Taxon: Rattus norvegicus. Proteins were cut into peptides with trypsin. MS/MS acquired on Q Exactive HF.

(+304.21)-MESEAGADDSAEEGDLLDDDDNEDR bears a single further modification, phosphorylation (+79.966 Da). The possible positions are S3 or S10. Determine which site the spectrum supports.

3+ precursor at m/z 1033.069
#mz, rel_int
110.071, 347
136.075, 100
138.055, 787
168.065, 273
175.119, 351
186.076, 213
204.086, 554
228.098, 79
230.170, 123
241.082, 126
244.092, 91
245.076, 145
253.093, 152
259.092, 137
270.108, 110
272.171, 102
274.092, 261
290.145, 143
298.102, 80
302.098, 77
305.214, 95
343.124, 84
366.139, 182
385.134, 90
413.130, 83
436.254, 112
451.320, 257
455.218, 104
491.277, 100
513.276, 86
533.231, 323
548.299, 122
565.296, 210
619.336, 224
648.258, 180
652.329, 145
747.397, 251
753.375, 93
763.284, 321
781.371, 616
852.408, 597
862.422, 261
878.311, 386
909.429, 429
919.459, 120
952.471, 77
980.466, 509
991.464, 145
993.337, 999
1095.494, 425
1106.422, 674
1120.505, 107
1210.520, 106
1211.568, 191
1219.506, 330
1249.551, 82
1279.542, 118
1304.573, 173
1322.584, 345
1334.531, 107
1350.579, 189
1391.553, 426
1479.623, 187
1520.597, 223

Localization to S10 is in line with b4 at 781.371, b5 at 852.408 and b7 at 980.466; localization to S3 is not. S10 is the site: (+304.21)-MESEAGADDS(+79.97)AEEGDLLDDDDNEDR.

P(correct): 99%
Fragment matches:
175.119: y1
241.082: internal EE-H2O
244.092: internal NE
245.076: internal ED
259.092: internal EE
290.145: y2
302.098: internal ADD
305.214: whole tag
436.254: b1
533.231: y4
565.296: b2
648.258: y5
652.329: b3
753.375: a4
763.284: y6
781.371: b4
852.408: b5
878.311: y7
909.429: b6
952.471: a7
980.466: b7
993.337: y8
1095.494: b8
1106.422: y9
1210.520: b9
1219.506: y10
1279.542: b10-H3PO4
1334.531: y11
1350.579: b11-H3PO4
1391.553: y12
1479.623: b12-H3PO4
1520.597: y13